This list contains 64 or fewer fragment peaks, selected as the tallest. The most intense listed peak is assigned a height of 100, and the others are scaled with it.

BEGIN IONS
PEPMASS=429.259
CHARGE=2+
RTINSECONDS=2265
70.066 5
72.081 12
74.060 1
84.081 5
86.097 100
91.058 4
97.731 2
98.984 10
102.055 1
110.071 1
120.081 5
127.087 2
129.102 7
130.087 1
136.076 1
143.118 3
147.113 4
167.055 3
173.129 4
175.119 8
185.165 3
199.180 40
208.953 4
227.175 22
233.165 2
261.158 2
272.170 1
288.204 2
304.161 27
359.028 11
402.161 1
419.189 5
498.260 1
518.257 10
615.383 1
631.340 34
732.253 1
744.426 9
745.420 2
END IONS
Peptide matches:
#1 ILLVDER: 0.99
Intensity explained: 75%
Backbone bonds with an ion: 6 of 6
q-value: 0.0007
Observed mass: 856.503 Da
Residues whose order the peaks leave open: none
Explained peaks: {"72.081": "immonium V", "86.097": "immonium L/I", "102.055": "immonium E", "175.119": "y1", "199.180": "a2", "227.175": "b2", "304.161": "y2", "402.161": "y3-NH3", "419.189": "y3", "518.257": "y4", "631.340": "y5", "744.426": "y6"}

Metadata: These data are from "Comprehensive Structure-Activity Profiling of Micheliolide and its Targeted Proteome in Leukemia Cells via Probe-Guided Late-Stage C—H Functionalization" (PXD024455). The sample was obtained from Homo sapiens. The sample: strain: M9-ENL1; material: cell lysate; extract: neutravidin pull-down with biotinylated micheliolide probe. Protease used: trypsin. The mass spectrometer used was Q Exactive Plus, with HCD as the fragmentation method.